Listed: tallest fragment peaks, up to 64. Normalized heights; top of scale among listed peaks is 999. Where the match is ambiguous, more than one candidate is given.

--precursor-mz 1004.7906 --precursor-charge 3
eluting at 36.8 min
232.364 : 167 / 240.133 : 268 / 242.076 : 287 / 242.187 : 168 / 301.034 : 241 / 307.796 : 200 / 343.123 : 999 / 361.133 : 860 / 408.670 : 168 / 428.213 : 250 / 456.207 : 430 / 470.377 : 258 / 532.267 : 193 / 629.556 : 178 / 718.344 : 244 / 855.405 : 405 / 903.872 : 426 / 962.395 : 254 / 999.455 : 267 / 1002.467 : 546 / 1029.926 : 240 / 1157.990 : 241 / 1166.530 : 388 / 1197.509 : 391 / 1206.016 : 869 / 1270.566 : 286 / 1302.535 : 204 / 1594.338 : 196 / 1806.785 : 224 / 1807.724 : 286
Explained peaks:
y6: 718.344
y7: 855.405
y7 2+: 428.213
y8: 1002.467
y15: 1806.785
y15 2+: 903.872
y17 2+: 1029.926
y21 2+: 1206.016
b4: 361.133
y21-NH3 2+: 1197.509
b3-H2O: 242.076
b4-H2O: 343.123
b5-H2O: 456.207
internal-PAA: 240.133
internal-IK: 242.187
Peptide matches:
  DSGTIKPAAIHN(+0.98)GEGTC(+57.02)HYFHQTENAR (0.40)
  none of these (0.60)
Observed mass: 3011.350 Da

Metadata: organism=Nitrospira moscoviensis. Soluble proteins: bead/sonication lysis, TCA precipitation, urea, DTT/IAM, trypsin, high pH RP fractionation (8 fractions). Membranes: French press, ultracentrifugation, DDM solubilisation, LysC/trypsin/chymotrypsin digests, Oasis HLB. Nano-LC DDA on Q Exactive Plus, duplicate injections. Recorded for this sample: run type: fraction series; strain: M-1; genome: NZ_CP011801.1; material: cells; medium: NOB mineral salts medium with nitrite; setting: membrane bioreactor, steady state; extract: soluble protein fraction, high pH reversed-phase fractionated; fraction: high pH fraction 8. Protein cleavage by trypsin.